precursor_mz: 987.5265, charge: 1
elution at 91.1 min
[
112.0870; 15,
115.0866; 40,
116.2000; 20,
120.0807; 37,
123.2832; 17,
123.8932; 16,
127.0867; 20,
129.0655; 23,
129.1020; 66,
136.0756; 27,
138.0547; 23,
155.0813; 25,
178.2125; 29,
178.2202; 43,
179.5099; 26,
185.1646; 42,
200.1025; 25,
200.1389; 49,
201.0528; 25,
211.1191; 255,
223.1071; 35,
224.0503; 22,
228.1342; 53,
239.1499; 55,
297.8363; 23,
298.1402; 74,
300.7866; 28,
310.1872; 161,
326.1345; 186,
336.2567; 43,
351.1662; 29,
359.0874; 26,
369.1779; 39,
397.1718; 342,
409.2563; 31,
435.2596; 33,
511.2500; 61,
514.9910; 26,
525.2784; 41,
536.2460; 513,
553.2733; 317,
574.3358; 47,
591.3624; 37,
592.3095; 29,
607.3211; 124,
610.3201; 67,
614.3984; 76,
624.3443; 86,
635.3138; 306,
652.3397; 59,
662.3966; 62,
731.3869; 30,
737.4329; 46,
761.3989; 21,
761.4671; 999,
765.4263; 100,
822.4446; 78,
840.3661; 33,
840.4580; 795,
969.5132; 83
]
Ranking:
1. [Gln->pyro-Glu]-QDVARVLGF	very strong
Mods: cyclisation to pyroglutamate on the N-terminus
Monoisotopic mass: 986.5185 Da
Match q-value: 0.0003
Source protein: Paraneoplastic antigen Ma1 (PNMA1, Q8ND90)
Residues: 117-125
Fragment annotation: Imm-R-NH3 at 112.0870, Imm-F at 120.0807, y2 at 223.1071, a3 at 298.1402, b3 at 326.1345, a4 at 369.1779, b4 at 397.1718, y4 at 435.2596, a5 at 525.2784, b5-NH3 at 536.2460, b5 at 553.2733, y5-NH3 at 574.3358, y5 at 591.3624, a6 at 624.3443, b6-NH3 at 635.3138, b6 at 652.3397, y6 at 662.3966, a7 at 737.4329, y7 at 761.4671, b7 at 765.4263, b8 at 822.4446, parent-H2O at 969.5132

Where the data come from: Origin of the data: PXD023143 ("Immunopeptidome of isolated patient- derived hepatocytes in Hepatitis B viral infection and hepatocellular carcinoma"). The biological source of the sample is Homo sapiens. Experimental condition: extract: HLA-I bound peptides (immunoprecipitation). No protease step here; the peptides were measured undigested. Data were collected with HCD fragmentation on Orbitrap Fusion Lumos.